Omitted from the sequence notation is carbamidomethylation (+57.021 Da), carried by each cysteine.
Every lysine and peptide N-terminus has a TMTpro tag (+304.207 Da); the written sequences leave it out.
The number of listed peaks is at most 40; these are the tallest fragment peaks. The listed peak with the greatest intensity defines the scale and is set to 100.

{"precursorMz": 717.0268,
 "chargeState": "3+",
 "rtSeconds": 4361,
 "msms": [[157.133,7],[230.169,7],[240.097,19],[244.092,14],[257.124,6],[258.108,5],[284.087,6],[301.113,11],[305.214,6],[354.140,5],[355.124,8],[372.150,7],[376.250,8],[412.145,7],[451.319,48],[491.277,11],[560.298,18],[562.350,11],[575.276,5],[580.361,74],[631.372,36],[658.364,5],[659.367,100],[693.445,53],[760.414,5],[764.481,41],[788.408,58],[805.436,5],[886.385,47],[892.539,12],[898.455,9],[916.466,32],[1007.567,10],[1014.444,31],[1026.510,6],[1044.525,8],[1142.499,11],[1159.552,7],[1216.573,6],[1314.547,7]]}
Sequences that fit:
- ADS(+79.97)VEQQDGAALEK - 99%
Modifications: phosphorylation on S3
Molecular formula: C75[13C]14H148N19[15N]4O35P
Monoisotopic mass: 2148.0597 Da
Error: -0.5 ppm
Bonds covered: 11 of 13
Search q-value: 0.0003
Observed mass: 2148.059 Da
Residues whose order the peaks leave open: S3-E5
Interpreted peaks: 659.367 [b4-H3PO4+] | 580.361 [y2+] | 788.408 [b5-H3PO4+] | 693.445 [y3+] | 451.319 [y1+] | 886.385 [b5+] | 764.481 [y4+] | 916.466 [b6-H3PO4+] | 1014.444 [b6+] | 240.097 [internal EQ-H2O] | 560.298 [b3-H3PO4+] | 244.092 [internal QD] | 892.539 [y6+] | 562.350 [y2-H2O+] | 301.113 [internal QDG] | 1142.499 [b7+] | 491.277 [b2+] | 1007.567 [y7+] | 1044.525 [b7-H3PO4+] | 376.250 [b1+] | 1314.547 [b9+] | 1159.552 [b8-H3PO4+] | 372.150 [internal QQD] | 257.124 [internal QQ] | 1216.573 [b9-H3PO4+] | 305.214 [whole tag] | 258.108 [internal EQ]

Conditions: organism=Rattus norvegicus. Sample details: material: hippocampus; time: young adult (8 weeks old at start); extract: phosphopeptide enrichment; tmt mix: ethanol gavage and water gavage rats; fraction: 3. Peptides were generated by digestion with trypsin. MS instrument: Q Exactive HF.